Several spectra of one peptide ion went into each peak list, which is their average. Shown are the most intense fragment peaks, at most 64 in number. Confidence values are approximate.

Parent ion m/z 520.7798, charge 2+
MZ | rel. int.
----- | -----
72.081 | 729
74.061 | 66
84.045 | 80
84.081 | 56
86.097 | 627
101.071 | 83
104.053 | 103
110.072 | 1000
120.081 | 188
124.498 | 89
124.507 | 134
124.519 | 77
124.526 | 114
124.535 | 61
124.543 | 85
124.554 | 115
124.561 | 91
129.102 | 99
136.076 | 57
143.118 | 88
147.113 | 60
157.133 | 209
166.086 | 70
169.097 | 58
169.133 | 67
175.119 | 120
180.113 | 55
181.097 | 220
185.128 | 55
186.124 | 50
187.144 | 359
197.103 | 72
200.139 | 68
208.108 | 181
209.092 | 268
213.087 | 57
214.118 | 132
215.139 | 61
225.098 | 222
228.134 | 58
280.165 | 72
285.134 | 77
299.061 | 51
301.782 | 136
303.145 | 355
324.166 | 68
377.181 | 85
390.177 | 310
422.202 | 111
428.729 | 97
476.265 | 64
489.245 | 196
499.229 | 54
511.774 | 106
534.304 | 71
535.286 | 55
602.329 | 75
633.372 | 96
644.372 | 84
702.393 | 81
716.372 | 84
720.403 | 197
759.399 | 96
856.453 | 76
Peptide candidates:
1. QPVNIVSHF (confident)
PTMs: none; Formula: C48H73N13O13; Calculated mass: 1039.5451 Da; Backbone bonds with an ion: 6 of 8; From protein: Alanine racemase, biosynthetic (alr, P0A6B4); Residues: 152-160; Stretches of unproven order: Q1-V3
Peak labels: [(110.072, "imm(H)"), (72.081, "imm(V)"), (86.097, "imm(L/I)"), (303.145, "y2"), (390.177, "y3"), (209.092, "b2-NH3"), (225.098, "int(SH)"), (720.403, "b7-H2O"), (489.245, "y4"), (120.081, "imm(F)"), (208.108, "b2-H2O"), (214.118, "int(VN)"), (422.202, "b4-NH3"), (511.774, "precursor-H2O^2+"), (633.372, "b6-H2O"), (716.372, "y6"), (101.071, "a1"), (84.045, "imm(Q-NH3)"), (285.134, "y2-H2O"), (602.329, "y5"), (197.103, "int(SH-CO)"), (534.304, "b5-H2O"), (166.086, "y1"), (324.166, "int(VSH)"), (200.139, "int(NI-CO)"), (228.134, "int(NI)"), (535.286, "b5-NH3"), (186.124, "int(VN-CO)")]

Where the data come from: The sample material stems from Escherichia coli. Fragmentation was done with HCD.